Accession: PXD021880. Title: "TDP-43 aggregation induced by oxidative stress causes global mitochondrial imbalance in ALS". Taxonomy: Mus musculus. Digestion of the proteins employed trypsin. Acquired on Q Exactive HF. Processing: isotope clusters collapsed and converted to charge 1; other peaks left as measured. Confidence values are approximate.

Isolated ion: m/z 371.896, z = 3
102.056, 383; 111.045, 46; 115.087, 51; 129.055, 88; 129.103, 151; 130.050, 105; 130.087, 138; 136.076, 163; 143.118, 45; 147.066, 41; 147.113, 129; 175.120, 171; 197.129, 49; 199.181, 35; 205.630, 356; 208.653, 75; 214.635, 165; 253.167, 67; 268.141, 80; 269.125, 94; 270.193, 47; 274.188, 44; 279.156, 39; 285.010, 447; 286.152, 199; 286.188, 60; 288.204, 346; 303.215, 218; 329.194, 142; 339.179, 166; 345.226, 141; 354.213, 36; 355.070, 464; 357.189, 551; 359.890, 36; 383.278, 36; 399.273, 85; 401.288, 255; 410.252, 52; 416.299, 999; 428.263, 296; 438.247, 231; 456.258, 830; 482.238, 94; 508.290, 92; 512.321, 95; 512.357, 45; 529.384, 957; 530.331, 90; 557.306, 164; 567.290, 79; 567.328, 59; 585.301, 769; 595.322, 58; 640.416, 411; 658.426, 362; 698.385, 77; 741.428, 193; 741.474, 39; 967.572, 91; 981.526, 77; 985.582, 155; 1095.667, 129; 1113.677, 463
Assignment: ERAVELLRK (0.99)
PTMs: none
Monoisotopic mass: 1112.6666 Da
Explained intensity: 67%
Source protein: Proteasome subunit beta type-2 (Psmb2, Q9R1P3)
Location: 154-162
Neutral mass: 1112.666 Da
Residues whose order the peaks leave open: E1-R2
Fragment annotation:
mz,ion
416.299,y3
529.384,y4
456.258,b4
585.301,b5
357.189,b3
1113.677,precursor
640.416,y5-H2O
102.056,a1
658.426,y5
428.263,a4
438.247,b4-H2O
303.215,y2
286.152,b2
339.179,b3-H2O
557.306,a5
129.103,y1-H2O
329.194,a3
130.087,y1-NH3
147.113,y1
512.321,internal ELLR
269.125,b2-NH3
967.572,b8
399.273,y3-NH3
268.141,b2-H2O
567.290,b5-H2O
698.385,b6
208.653,y3^2+
286.188,y2-NH3
270.193,internal LR
512.357,y4-NH3
383.278,internal LLR